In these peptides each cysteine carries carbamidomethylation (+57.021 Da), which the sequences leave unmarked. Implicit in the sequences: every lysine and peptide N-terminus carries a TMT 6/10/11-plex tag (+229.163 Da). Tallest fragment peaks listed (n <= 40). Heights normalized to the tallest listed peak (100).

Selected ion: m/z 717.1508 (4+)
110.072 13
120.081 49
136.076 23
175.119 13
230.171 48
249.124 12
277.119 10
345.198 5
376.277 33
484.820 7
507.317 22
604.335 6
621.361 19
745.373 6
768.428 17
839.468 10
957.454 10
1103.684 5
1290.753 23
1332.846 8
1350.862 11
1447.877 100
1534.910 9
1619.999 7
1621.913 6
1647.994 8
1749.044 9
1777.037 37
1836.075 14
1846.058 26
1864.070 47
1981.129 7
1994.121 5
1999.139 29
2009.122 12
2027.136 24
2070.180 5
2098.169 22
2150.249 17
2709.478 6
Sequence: DKVSSKN[+0.9840]SLESYAFNMK (confidence 0.98)
Modified residues: deamidation on N7
Precursor error: -0.8 ppm
Bonds covered: 12 of 16
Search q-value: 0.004
Protein: Heat shock cognate 71 kDa protein (HSPA8, P11142)
Matched peaks:
y1 +K 376.277
y2 +M 507.317
y3 +N 621.361
y4 +F 768.428
y5 +A 839.468
b1 +D 345.198
b6 1332.846
b7 +N[+0.9840] 1447.877
b8 +S 1534.910
b9 +L 1647.994
b10 +E 1777.037
b11 +S 1864.070
b12 +Y 2027.136
b13 +A 2098.169
y3-17 604.335
b11-18 1846.058
b12-18 2009.122
a9 1619.999
a10 1749.044
a11 1836.075
a12 1999.139
a13 2070.180
immonium F 120.081
immonium Y 136.076
whole tag 230.171

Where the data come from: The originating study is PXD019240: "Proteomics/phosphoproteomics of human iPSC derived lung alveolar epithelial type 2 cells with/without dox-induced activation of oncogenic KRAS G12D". Organism: Homo sapiens. Human iPSC-derived alveolar epithelial type 2 cells (iAEC2s) engineered with a doxycycline-inducible oncogenic KRAS G12D cassette were used to model the earliest events of lung adenocarcinoma initiation. Dox-exposed and vehicle-exposed cells were compared by TMT-labelled deep proteomics and phosphoproteomics; all eight samples were pooled in one TMT set, so every run holds both conditions. Experimental condition: strain: iPSC line with NKX2-1 GFP and SFTPC tdTomato reporters; material: iPSC-derived alveolar epithelial type 2 cells; genotype: doxycycline-inducible KRAS G12D in AAVS1; extract: whole proteome; tmt mix: doxycycline vs vehicle. The protein sample was treated with trypsin for digestion. The data come from Q Exactive HF-X. Fragment m/z values are singly charged equivalents where a charge could be assigned, and as recorded otherwise.